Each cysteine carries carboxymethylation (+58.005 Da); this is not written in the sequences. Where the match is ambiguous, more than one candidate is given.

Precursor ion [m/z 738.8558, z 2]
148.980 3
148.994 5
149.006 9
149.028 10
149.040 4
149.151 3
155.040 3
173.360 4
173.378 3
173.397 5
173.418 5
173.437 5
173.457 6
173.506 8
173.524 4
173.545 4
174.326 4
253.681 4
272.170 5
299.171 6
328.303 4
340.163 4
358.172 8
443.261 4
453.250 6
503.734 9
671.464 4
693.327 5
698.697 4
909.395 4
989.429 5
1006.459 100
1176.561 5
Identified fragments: 299.171 is int(QGL), 340.163 is b(4)-H2O, 358.172 is b(4), 453.250 is b(5)-H2O, 503.734 is y(10)^2+, 909.395 is y(9), 989.429 is y(10)-NH3, 1006.459 is y(10), 1176.561 is y(12)
Possible identities:
1. TAQGLPGTSNSNSSR | high
PTMs: none
Formula: C57H97N21O25
Error: +0.4 ppm
Intensity explained: 56%
Backbone bonds with an ion: 4 of 14
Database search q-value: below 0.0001
Protein: Ubiquitin carboxyl-terminal hydrolase 36 (USP36, Q9P275)
Protein positions: 549-563
Organism: Homo sapiens
Residues whose order the peaks leave open: T1-Q3, G7-R15

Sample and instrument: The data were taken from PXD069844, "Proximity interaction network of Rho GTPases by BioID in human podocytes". Taxonomy: Homo sapiens. The sample: material: immortalized podocytes, streptavidin pulldown. Proteins were subjected to digestion with trypsin. Acquisition instrument: Orbitrap Fusion.